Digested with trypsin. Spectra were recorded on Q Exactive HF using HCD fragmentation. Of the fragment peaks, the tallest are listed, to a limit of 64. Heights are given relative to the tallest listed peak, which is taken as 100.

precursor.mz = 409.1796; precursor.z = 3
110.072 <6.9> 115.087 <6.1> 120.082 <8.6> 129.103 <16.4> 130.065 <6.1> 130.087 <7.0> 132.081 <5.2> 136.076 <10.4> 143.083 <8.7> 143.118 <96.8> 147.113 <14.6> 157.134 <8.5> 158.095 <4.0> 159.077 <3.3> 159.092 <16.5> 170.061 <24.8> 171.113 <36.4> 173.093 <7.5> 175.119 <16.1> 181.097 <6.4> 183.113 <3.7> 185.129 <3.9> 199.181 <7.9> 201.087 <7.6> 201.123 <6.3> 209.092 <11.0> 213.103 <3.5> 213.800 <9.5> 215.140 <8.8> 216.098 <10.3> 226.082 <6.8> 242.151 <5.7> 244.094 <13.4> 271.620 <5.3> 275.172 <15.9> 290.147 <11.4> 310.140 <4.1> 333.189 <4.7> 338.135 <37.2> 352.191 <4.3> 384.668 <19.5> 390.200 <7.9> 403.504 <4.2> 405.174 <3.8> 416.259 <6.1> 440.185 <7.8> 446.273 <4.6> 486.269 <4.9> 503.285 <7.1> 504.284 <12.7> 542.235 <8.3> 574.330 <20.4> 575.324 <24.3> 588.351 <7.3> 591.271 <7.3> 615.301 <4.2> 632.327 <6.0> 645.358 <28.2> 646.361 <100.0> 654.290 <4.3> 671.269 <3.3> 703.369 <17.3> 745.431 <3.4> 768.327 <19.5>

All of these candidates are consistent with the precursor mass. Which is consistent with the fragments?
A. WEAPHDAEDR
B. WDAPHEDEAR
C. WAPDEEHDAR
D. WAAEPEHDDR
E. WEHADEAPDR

WAAEPEHDDR, choice D. b and y ions matched to peaks: 2 for A, 2 for B, 2 for C, 7 for D and 2 for E.

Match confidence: 99%
Ions assigned:
175.12  y1
290.15  y2
405.17  y3
542.24  y4
271.62  y4 2+
768.33  y6
384.67  y6 2+
158.10  y1-NH3
403.50  precursor-NH3 3+
110.07  imm. H
159.09  imm. W
Likely co-fragmented peptide: AVAALDGAK (2+, m/z 408.23): y1 147.11, b2 171.11, b3 242.15, y3 275.17, y4 390.20, y5 503.29, y7 645.36